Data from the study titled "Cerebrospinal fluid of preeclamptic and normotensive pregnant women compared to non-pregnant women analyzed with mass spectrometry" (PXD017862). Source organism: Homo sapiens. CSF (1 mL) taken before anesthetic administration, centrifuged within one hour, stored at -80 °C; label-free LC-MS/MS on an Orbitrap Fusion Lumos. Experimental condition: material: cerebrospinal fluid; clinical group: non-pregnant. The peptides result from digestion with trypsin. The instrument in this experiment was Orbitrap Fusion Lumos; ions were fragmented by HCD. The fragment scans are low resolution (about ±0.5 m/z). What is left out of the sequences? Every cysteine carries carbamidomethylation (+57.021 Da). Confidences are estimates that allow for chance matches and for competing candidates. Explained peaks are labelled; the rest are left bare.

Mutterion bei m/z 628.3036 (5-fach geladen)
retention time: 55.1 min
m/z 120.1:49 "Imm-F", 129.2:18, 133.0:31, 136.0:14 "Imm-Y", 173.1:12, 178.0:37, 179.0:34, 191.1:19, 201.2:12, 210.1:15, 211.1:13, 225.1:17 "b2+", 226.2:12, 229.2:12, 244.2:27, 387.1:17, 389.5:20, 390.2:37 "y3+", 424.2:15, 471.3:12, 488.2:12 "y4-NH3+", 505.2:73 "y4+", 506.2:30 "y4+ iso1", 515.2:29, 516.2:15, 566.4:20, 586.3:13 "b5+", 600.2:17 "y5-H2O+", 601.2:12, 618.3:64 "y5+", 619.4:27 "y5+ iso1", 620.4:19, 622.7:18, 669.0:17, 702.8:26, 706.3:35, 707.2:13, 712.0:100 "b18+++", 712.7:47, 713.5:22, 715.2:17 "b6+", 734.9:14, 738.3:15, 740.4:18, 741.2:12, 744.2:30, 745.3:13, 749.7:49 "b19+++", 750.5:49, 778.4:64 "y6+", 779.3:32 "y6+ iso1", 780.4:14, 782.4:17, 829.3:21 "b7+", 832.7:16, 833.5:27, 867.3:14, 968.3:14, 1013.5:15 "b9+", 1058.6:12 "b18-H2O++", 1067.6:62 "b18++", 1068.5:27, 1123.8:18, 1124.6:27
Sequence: HSTIFENLANKADRDQ(deam)YELLCLDNTR - toss-up, 40% or HSTIFENLANKADR(cit)DQYELLCLDNTR - long shot, 30% or HSTIFENLAN(deam)KADRDQYELLCLDNTR - long shot, 25%